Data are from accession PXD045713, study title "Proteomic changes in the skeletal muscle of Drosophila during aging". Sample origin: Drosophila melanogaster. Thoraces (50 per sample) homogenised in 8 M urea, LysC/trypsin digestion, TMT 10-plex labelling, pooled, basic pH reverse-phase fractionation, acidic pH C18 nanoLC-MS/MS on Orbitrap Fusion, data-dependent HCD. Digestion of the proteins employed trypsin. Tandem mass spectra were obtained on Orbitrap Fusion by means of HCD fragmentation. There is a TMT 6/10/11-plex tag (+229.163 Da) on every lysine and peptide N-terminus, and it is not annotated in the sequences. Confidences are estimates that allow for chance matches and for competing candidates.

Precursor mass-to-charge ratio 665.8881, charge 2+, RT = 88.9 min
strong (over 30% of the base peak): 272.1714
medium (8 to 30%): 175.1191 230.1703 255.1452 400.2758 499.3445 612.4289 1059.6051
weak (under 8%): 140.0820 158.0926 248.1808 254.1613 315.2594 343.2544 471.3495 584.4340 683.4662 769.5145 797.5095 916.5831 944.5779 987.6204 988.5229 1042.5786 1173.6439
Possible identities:
- LGVIANFDPR, 0.99
Modified residues: only the fixed ones; Chemical formula: C58[13C]4H100N15[15N]O16; Mass error: +0.7 ppm; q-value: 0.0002; Protein match: Rhythmically expressed gene 2 protein (Reg-2, Q94915); Taxon: Drosophila melanogaster; Stretches of unproven order: none
Matched peaks: 158.0926 (y1-NH3); 175.1191 (y1); 230.1703 (whole tag); 254.1613 (y2-H2O); 255.1452 (y2-NH3); 272.1714 (y2); 315.2594 (a1); 343.2544 (b1); 400.2758 (b2); 471.3495 (a3); 499.3445 (b3); 584.4340 (a4); 612.4289 (b4); 683.4662 (b5); 769.5145 (a6); 797.5095 (b6); 916.5831 (a7); 944.5779 (b7); 988.5229 (y9); 1042.5786 (b8-NH3); 1059.6051 (b8)